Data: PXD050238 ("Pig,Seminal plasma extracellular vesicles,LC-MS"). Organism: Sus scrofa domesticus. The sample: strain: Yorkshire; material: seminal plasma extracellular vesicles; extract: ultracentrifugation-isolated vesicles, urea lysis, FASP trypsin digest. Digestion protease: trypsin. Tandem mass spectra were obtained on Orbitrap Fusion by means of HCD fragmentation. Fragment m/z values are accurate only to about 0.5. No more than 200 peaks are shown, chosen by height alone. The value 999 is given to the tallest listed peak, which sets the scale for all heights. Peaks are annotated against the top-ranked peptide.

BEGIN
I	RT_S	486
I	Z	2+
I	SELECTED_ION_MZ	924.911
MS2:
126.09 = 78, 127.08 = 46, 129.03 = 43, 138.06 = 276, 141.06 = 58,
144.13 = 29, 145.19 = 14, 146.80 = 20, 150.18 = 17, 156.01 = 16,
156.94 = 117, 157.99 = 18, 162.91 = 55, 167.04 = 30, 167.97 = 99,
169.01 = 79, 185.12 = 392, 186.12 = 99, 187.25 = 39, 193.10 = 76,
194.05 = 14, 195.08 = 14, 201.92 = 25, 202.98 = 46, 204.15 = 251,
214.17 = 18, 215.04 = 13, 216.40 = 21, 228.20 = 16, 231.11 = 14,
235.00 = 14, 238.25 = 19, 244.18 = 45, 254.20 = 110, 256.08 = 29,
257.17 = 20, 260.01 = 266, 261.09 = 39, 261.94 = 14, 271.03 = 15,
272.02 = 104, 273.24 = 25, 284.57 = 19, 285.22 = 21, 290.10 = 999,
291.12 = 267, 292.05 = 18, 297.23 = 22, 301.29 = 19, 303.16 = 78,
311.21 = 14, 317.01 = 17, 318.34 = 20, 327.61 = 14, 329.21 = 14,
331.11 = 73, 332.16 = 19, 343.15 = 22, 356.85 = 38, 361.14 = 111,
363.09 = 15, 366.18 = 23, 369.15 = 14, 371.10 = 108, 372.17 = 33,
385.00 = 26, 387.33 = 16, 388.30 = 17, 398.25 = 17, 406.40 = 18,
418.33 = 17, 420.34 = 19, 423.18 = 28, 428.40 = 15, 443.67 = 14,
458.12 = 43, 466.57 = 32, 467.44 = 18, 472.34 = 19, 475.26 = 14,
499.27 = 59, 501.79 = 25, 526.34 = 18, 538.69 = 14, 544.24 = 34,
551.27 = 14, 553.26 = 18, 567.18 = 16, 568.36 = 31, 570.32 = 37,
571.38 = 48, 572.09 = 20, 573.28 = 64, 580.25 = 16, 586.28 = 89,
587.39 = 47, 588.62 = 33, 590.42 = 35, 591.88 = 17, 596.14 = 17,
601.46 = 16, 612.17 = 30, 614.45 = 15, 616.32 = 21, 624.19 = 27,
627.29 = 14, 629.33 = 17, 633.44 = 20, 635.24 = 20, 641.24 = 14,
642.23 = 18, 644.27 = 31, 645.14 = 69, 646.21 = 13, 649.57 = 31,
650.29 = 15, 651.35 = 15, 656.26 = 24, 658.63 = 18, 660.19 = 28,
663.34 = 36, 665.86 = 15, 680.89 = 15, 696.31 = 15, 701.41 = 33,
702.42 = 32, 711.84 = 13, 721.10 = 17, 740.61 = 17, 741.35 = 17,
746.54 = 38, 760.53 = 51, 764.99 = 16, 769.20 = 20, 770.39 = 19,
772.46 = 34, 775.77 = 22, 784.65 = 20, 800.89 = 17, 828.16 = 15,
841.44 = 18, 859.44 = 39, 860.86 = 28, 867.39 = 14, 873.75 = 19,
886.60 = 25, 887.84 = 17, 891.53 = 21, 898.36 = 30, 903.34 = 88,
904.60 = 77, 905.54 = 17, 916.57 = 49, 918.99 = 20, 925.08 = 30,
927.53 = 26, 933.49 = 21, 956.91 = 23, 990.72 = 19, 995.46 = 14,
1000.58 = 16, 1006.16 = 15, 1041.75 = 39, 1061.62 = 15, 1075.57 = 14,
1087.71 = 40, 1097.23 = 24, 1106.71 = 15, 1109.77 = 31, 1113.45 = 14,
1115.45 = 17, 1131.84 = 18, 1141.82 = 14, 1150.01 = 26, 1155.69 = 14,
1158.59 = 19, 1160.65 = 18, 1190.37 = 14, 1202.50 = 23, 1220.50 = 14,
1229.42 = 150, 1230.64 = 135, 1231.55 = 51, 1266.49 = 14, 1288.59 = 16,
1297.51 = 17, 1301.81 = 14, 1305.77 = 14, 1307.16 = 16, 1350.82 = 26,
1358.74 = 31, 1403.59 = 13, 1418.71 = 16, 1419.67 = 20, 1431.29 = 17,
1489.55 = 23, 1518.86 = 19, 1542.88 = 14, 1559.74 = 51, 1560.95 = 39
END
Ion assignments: 185.12 is b2-H2O | 193.10 is y2 | 202.98 is b2 | 260.01 is b3 | 272.02 is y3-H2O | 290.10 is y3 | 303.16 is a4 | 331.11 is b4 | 343.15 is y4-H2O | 361.14 is y4 | 499.27 is b6 | 586.28 is b7 | 644.27 is y7-H2O | 898.36 is b10-H2O | 933.49 is y10 | 1559.74 is b17
Call: SDGAPASDSKPSSTEAAPSS, probability 99%
Modifications: none; Elemental formula: C73H117N21O35; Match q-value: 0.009; Protein match: Brain abundant membrane attached signal protein 1 (BASP1, A0A8D0PSH7); Residues: 165-184; Specificity: one end was not made by the enzyme